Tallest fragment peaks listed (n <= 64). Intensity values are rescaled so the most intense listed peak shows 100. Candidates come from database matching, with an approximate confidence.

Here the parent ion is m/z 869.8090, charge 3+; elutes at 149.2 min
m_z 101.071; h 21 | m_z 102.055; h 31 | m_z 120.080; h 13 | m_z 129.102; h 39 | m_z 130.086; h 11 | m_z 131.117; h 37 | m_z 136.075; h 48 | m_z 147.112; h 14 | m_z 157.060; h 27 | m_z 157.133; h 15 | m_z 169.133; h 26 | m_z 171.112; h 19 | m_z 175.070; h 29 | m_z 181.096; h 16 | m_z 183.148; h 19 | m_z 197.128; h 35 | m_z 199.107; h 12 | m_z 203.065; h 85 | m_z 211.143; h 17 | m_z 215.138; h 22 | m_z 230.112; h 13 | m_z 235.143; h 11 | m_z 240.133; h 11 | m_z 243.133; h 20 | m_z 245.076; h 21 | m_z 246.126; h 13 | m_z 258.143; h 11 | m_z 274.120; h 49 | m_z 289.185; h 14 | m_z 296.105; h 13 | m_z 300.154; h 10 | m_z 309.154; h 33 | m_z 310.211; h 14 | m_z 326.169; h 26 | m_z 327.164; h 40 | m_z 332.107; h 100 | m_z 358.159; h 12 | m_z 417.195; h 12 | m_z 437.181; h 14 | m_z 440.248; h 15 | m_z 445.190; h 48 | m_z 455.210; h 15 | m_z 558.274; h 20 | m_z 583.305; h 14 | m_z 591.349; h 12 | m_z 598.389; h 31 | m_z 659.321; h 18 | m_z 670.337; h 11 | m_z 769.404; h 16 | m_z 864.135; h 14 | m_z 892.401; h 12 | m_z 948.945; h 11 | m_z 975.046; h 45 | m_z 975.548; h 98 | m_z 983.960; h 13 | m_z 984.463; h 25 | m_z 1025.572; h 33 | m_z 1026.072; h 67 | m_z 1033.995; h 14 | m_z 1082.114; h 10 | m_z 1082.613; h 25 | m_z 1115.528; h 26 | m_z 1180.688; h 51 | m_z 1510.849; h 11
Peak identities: 332.107: b3; 975.548: y18^2+ isotope; 203.065: b2; 1026.072: y19^2+ isotope; 1180.688: y11; 445.190: b4; 975.046: y18^2+; 327.164: int. PTQ; 129.102: y1-H2O; 309.154: int. PTQ-H2O; 1025.572: y19^2+; 598.389: y6; 102.055: immonium E; 175.070: a2; 326.169: int. EVP; 1082.613: y20^2+ isotope; 101.071: immonium Q; 558.274: b5; 659.321: b6; 455.210: int. PVEE; 440.248: int. PTQI; 864.135: prec-NH3^3+; 147.112: y1; 583.305: int. PVEEK; 289.185: y3; 310.211: int. PIV; 358.159: int. DEL; 417.195: a4; 130.086: y1-NH3; 670.337: int. PTQITE; 1082.114: y20^2+; 300.154: int. TPT
Call: SDELLTPTQITEVPVEEKPIVAAK
Probability: 90%
Chemical formula: C116H195N27O40; Monoisotopic mass: 2606.4055 Da; Error: -0.1 ppm; Precursor neutral mass: 2606.405 Da

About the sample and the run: This sample is of Brugia malayi origin. The study maps N-linked glycosylation sites across the proteome of the filarial parasite Brugia malayi at three host stages: adult female worms, adult male worms and microfilariae. Tryptic peptides were deglycosylated with PNGase F in 18O water, either without enrichment (total) or after Fbs1-GYR enrichment of N-glycopeptides. Each stage sample was a pooled lysate analysed in technical triplicate. Recorded for this sample: material: whole worms; time: adult male; treatment: PNGase F deglycosylation in 18O water; extract: total tryptic peptides (no enrichment). Digested with trypsin. Acquisition was done on Q Exactive.